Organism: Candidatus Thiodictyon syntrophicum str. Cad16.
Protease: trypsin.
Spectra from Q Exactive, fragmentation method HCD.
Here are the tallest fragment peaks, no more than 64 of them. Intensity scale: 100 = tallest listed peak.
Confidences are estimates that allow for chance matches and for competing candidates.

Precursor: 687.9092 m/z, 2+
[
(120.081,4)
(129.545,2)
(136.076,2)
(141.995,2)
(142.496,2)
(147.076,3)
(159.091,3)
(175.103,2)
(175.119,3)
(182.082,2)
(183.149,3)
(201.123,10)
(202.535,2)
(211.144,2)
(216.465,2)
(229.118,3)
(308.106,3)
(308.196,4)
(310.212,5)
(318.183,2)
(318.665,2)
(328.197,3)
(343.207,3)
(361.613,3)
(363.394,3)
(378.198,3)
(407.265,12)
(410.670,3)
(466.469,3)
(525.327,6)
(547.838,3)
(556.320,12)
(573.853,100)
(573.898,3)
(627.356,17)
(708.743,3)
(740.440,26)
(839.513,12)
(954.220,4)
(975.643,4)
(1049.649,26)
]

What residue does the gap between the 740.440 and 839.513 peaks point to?
Observed difference: 99.073. Matching residue: valine (V). Residue mass: 99.068.

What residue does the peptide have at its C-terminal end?
Arginine, R.

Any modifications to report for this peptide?
None.

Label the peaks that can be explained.
175.119 y1; 183.149 internal LP-CO; 201.123 a2; 211.144 internal LP; 229.118 b2; 308.196 internal LPP; 310.212 internal PLV; 343.207 y3; 407.265 internal PPLV; 525.327 y11^2+; 556.320 y6; 573.853 y12^2+; 627.356 y7; 740.440 y8; 839.513 y9; 1049.649 y11

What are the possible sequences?
1) DLPPLVLAGGVPAR: 0.99